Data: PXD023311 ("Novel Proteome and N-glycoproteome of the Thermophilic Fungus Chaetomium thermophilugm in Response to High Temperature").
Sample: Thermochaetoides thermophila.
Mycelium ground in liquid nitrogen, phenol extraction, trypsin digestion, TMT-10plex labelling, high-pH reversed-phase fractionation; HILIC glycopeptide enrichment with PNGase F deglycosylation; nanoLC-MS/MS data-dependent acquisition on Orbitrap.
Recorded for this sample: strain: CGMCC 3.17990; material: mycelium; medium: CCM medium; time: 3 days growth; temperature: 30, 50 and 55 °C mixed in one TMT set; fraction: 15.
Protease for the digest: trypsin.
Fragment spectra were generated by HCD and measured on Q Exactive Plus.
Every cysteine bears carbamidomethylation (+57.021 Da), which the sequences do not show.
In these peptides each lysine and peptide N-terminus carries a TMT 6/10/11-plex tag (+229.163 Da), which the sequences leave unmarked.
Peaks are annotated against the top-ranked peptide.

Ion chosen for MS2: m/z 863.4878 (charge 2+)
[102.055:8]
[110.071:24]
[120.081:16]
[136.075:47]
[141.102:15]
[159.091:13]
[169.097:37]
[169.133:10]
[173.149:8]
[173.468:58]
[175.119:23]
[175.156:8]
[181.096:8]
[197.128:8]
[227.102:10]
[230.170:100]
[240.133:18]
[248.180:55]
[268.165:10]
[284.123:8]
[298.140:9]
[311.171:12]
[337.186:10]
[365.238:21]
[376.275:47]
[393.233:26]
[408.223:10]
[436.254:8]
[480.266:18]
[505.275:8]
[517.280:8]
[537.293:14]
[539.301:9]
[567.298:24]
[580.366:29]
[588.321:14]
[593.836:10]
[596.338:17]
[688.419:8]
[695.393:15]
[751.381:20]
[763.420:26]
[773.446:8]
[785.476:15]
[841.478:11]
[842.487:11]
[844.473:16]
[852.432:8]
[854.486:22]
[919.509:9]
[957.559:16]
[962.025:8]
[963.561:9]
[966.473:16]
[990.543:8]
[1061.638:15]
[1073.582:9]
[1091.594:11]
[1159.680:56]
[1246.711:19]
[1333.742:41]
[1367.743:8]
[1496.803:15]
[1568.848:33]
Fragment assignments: 175.119 = y1 +R, 963.561 = y9, 1159.680 = y11 +PV, 1246.711 = y12 +S, 1333.742 = y13 +S, 393.233 = b1 +Y, 480.266 = b2 +S, 567.298 = b3 +S, 763.420 = b5 +PV, 919.509 = b7 +VG, 990.543 = b8 +A, 1091.594 = b9 +T, 1367.743 = b11 +LY, 505.275 = y4-NH3, 844.473 = b6-H2O, 1073.582 = b9-H2O, 365.238 = a1, 539.301 = a3, 854.486 = parent-H2O++, 136.075 = imm(Y), 230.170 = tag ion
Peptide: YSSPVVGATLYALR
Reliability: 99%
Mods: only the fixed ones | Error: -3.1 ppm | Backbone bonds with an ion: 9 of 13 | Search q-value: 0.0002 | Source protein: Uncharacterized protein (CTHT_0002540, G0RZD1) | Taxon: Chaetomium thermophilum | Neutral mass: 1724.961 Da | Order not fixed by the main ion series: P4-V5, V6-G7, L10-Y11, A12-L13